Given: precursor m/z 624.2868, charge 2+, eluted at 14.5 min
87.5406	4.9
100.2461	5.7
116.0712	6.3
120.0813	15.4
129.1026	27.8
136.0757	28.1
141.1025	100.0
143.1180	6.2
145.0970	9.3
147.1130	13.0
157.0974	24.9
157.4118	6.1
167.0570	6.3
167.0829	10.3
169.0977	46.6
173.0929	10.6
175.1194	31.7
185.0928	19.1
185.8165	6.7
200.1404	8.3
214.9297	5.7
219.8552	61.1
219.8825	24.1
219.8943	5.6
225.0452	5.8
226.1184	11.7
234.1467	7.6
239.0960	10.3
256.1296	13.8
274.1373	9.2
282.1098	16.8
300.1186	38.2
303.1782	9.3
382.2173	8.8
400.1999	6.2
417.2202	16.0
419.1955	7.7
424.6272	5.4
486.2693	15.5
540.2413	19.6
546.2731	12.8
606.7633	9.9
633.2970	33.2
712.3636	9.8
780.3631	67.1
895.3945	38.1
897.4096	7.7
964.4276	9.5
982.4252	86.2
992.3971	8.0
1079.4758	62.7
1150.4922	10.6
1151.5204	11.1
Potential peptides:
1. PAPSDFSENQR	0.99
Modified residues: none
Chemical formula: C52H78N16O20
Precursor mass error: +1.0 ppm
Intensity explained: 62%
Backbone bonds with an ion: 8 of 10
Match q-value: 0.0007
Protein: SCF E3 ubiquitin ligase complex F-box protein GRR1 (GRR1, P24814)
Observed mass: 1246.559 Da
Assigned peaks:
87.5406	4.9 (?)
100.2461	5.7 (?)
116.0712	6.3 (?)
120.0813	15.4 (imm(F))
129.1026	27.8 (?)
136.0757	28.1 (?)
141.1025	100.0 (a2)
143.1180	6.2 (?)
145.0970	9.3 (?)
147.1130	13.0 (?)
157.0974	24.9 (int PS-CO)
157.4118	6.1 (?)
167.0570	6.3 (?)
167.0829	10.3 (int PS-H2O)
169.0977	46.6 (b2)
173.0929	10.6 (?)
175.1194	31.7 (y1)
185.0928	19.1 (int PS)
185.8165	6.7 (?)
200.1404	8.3 (?)
214.9297	5.7 (?)
219.8552	61.1 (?)
219.8825	24.1 (?)
219.8943	5.6 (?)
225.0452	5.8 (?)
226.1184	11.7 (?)
234.1467	7.6 (?)
239.0960	10.3 (?)
256.1296	13.8 (int APS)
274.1373	9.2 (?)
282.1098	16.8 (int PSD-H2O)
300.1186	38.2 (int PSD)
303.1782	9.3 (y2)
382.2173	8.8 (?)
400.1999	6.2 (y3-NH3)
417.2202	16.0 (y3)
419.1955	7.7 (?)
424.6272	5.4 (?)
486.2693	15.5 (?)
540.2413	19.6 (y9^2)
546.2731	12.8 (?)
606.7633	9.9 (?)
633.2970	33.2 (y5)
712.3636	9.8 (?)
780.3631	67.1 (y6)
895.3945	38.1 (y7)
897.4096	7.7 (?)
964.4276	9.5 (?)
982.4252	86.2 (y8)
992.3971	8.0 (?)
1079.4758	62.7 (y9)
1150.4922	10.6 (?)
1151.5204	11.1 (?)

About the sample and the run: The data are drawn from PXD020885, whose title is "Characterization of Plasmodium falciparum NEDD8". The sample originates from Saccharomyces cerevisiae. Conditions of this sample: strain: BY4741; material: anti-HA immunoprecipitate of cell lysate; genotype: rub1 deletion expressing HA-tagged P. falciparum NEDD8; treatment: anti-HA immunoprecipitation; medium: YPD; extract: in-gel tryptic digest. For digestion, trypsin was used. Tandem mass spectra were obtained on Q Exactive HF by means of HCD fragmentation.